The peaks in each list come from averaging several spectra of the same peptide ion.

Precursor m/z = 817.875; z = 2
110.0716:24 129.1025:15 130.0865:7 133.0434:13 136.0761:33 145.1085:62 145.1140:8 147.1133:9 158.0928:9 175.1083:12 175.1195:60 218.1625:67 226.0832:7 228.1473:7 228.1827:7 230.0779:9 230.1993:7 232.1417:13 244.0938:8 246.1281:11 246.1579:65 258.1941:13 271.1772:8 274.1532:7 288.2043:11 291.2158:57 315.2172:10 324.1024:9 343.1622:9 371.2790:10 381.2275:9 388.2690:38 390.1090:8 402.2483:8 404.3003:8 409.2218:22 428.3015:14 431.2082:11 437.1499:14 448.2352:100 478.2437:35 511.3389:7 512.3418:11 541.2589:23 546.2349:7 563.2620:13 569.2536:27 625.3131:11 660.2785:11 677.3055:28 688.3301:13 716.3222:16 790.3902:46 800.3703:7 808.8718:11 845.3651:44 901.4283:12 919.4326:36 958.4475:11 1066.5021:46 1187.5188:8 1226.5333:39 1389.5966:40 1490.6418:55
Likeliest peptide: (+144.10)-TYC(+57.02)FEINDC(+57.02)IR
Reliability: 0.99
Could also be: nothing close
Chemical formula: C67[13C]3H107N18[15N]O22S2 | Matched intensity: 69% | Order taken from the database: none
Ions assigned: imm C(cam) (133.04); imm Y (136.08); cleaved tag (145.11); y1-NH3+ (158.09); y1+ (175.12); a1+ (218.16); int ND (230.08); b1+ (246.16); y2-NH3+ (271.18); y2+ (288.20); int YC(+57.02) (324.10); int IND (343.16); a2+ (381.23); int NDC(+57.02) (390.11); b2+ (409.22); y3-NH3+ (431.21); int C(+57.02)FE (437.15); y3+ (448.24); a3+ (541.26); y4-NH3+ (546.23); y4+ (563.26); b3+ (569.25); y5-NH3+ (660.28); y5+ (677.31); a4+ (688.33); b4+ (716.32); y6+ (790.39); precursor-H2O++ (808.87); b5+ (845.37); y7-H2O+ (901.43); y7+ (919.43); b6+ (958.45); y8+ (1066.50); b8+ (1187.52); y9+ (1226.53); y10+ (1389.60)

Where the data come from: Source species: Plasmodium falciparum. Fragmentation used: HCD.